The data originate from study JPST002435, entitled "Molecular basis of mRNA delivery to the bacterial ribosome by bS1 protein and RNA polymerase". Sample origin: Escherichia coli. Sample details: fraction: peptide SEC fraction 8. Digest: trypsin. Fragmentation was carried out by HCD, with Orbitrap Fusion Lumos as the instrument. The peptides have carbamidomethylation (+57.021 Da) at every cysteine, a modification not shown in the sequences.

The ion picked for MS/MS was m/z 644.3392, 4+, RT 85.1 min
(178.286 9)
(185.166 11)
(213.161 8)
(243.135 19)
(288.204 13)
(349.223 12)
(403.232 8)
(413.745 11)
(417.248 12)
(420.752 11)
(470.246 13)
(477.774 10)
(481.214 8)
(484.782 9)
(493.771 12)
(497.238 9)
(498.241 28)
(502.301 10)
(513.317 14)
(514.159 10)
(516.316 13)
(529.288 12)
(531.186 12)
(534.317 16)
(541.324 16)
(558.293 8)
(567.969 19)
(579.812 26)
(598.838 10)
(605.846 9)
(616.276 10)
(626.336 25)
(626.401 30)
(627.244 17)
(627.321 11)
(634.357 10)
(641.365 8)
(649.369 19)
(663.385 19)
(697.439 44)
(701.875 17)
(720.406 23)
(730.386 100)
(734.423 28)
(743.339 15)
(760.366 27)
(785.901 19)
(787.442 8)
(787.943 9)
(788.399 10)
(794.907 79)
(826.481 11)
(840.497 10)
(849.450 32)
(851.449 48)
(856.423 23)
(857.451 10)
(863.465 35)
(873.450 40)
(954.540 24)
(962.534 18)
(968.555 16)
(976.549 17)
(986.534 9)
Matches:
1. VINDNFGIIEGLMTTVHATTATQK, probability 90%
Mods: none
Calculated mass: 2573.3159 Da
Bonds covered: 9 of 23
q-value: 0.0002
Organism: Escherichia coli
Ions assigned: 185.166 a2, 213.161 b2, 470.246 y9-NH3²⁺, 529.288 y10²⁺, 567.969 y16³⁺, 579.812 y11²⁺, 701.875 y13²⁺, 730.386 y14²⁺, 743.339 b7-NH3, 760.366 b7, 785.901 y15-H2O²⁺, 794.907 y15²⁺, 851.449 y16²⁺, 856.423 b8-NH3, 857.451 y8, 873.450 b8, 986.534 b9